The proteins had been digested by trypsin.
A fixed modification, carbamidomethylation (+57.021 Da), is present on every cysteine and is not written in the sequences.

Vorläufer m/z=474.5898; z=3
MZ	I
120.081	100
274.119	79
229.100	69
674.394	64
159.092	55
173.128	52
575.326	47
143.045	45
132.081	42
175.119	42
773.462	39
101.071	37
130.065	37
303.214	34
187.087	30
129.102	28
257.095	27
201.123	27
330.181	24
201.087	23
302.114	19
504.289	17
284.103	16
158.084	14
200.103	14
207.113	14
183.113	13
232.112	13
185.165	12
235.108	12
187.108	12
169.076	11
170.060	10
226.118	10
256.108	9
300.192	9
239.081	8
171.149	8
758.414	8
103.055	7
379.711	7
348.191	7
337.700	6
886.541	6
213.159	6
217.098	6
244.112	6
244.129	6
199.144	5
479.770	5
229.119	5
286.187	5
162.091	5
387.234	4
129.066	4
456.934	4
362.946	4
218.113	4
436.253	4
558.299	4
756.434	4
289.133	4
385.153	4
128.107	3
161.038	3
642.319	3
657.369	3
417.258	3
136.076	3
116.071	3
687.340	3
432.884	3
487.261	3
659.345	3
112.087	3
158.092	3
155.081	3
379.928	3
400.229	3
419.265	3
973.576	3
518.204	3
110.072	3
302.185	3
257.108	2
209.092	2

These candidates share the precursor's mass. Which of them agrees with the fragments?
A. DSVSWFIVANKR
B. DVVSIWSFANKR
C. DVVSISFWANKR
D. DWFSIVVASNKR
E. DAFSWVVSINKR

D = DWFSIVVASNKR.

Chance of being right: 0.99
Peak labels:
  112.087 R-NH3 immonium
  120.081 F immonium
  158.092 y1-NH3
  159.092 W immonium
  171.149 int VV-CO
  173.128 int SI-CO
  175.119 y1
  183.113 int SI-H2O
  185.165 int IV-CO
  199.144 int VV
  201.123 int SI
  207.113 int FS-CO
  213.159 int IV
  217.098 int FS-H2O
  235.108 int FS
  274.119 a2
  284.103 b2-H2O
  286.187 y2-NH3
  300.192 int SIV
  302.114 b2
  303.214 y2
  330.181 int FSI-H2O
  337.700 y6++
  348.191 int FSI
  387.234 y7++
  400.229 y3-NH3
  417.258 y3
  487.261 y4-NH3
  504.289 y4
  518.204 b4-H2O
  558.299 y5-NH3
  575.326 y5
  657.369 y6-NH3
  674.394 y6
  756.434 y7-NH3
  773.462 y7
  886.541 y8
  973.576 y9